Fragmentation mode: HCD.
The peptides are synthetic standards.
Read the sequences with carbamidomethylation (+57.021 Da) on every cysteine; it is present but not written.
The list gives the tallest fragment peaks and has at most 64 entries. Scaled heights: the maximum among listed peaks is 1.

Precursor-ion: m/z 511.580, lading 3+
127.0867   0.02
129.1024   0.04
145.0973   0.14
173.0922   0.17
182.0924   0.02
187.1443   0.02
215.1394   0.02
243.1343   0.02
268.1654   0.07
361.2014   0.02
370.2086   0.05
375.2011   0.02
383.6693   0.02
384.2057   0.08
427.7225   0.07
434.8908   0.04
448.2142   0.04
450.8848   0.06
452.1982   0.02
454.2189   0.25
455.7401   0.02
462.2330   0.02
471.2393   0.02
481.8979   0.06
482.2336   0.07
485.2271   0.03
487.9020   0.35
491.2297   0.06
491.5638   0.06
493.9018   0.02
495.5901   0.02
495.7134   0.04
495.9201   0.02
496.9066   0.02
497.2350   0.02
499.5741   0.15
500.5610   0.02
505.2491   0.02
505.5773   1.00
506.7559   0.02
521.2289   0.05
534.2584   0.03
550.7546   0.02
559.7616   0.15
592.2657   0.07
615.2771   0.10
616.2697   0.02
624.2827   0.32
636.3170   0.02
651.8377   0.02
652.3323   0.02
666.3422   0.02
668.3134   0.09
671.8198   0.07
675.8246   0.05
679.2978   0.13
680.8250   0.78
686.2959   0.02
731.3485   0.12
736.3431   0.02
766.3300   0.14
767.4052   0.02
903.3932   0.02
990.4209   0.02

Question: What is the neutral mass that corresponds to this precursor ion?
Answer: 1531.718 Da; that is (m/z − 1.00728) times 3.

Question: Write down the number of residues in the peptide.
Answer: It contains 13 residues.

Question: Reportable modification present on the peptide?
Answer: No, there is none to report.

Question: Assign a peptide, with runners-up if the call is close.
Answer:
  ATLEKSHSSACWR (0.99)

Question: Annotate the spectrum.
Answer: 145.0973: a2, 173.0922: b2, 187.1443: TL-CO internal, 215.1394: TL internal, 243.1343: LE internal, 268.1654: b3-H2O, 361.2014: y2, 375.2011: b7-H2O(2+), 383.6693: y6(2+), 384.2057: b7(2+), 427.7225: b8(2+), 452.1982: y7(2+), 454.2189: y11(3+), 462.2330: b9-H2O(2+), 471.2393: b9(2+), 482.2336: EKSH internal, 487.9020: y12(3+), 495.7134: y8(2+), 505.5773: parent-H2O(3+), 506.7559: b10(2+), 521.2289: y3, 550.7546: y9-H2O(2+), 559.7616: y9(2+), 592.2657: y4, 615.2771: y10-H2O(2+), 624.2827: y10(2+), 671.8198: y11-H2O(2+), 679.2978: y5, 680.8250: y11(2+), 731.3485: y12(2+), 766.3300: y6, 767.4052: b7, 903.3932: y7, 990.4209: y8